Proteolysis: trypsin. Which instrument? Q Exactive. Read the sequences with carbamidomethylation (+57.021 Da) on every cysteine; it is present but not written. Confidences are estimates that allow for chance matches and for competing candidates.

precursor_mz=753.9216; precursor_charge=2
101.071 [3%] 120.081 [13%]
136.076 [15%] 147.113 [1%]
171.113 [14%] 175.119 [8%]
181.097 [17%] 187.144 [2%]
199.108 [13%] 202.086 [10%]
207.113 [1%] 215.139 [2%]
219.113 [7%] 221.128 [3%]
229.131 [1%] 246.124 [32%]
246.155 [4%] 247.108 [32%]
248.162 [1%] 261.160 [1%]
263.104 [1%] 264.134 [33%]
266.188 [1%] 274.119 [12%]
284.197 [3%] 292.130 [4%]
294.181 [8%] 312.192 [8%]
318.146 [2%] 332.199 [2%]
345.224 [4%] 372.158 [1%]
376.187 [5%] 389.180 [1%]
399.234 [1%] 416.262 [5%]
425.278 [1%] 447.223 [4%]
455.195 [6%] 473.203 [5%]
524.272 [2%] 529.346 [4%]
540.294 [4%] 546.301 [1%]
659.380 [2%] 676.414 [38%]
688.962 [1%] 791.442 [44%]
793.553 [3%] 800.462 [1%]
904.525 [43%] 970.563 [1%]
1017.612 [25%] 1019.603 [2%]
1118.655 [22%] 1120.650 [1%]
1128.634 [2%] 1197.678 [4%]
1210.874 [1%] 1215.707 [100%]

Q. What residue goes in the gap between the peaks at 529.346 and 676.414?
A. The spacing of 147.068 matches phenylalanine (F), whose residue mass is 147.068.

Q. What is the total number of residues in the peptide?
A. A total of 13 residues.

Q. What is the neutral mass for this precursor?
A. The calculation (m/z − 1.00728) × 2 returns 1505.829 Da.

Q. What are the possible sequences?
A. QYPTLIDFLAVAR, probability 0.99

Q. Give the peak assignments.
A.
| m/z | ion |
|---|---|
| 1215.707 | y11 |
| 791.442 | y7 |
| 904.525 | y8 |
| 676.414 | y6 |
| 264.134 | a2 |
| 1017.612 | y9 |
| 1118.655 | y10 |
| 181.097 | PT-H2O internal |
| 136.076 | imm(Y) |
| 171.113 | AV internal |
| 120.081 | imm(F) |
| 199.108 | PT internal |
| 274.119 | b2-H2O |
| 312.192 | PTL internal |
| 175.119 | y1 |
| 294.181 | PTL-H2O internal |
| 376.187 | IDF internal |
| 473.203 | b4-NH3 |
| 416.262 | y4 |
| 447.223 | DFLA internal |
| 529.346 | y5 |
| 246.155 | y2 |
| 292.130 | b2 |
| 345.224 | y3 |
| 101.071 | a1 |
| 284.197 | LAV internal |
| 187.144 | TL-CO internal |
| 215.139 | TL internal |
| 659.380 | y6-NH3 |
| 332.199 | FLA internal |
| 261.160 | FL internal |
| 425.278 | PTLI internal |
| 263.104 | DF internal |
| 389.180 | b3 |
| 399.234 | y4-NH3 |
| 372.158 | b3-NH3 |
| 229.131 | y2-NH3 |

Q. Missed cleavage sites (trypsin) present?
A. Count: 0.

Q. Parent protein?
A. Band 7 domain-containing protein (TPE_2353, S5ZQA0, Treponema pedis), residues 260 to 272.

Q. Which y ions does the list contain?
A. y1, y2, y3, y4, y5, y6, y7, y8, y9, y10 and y11.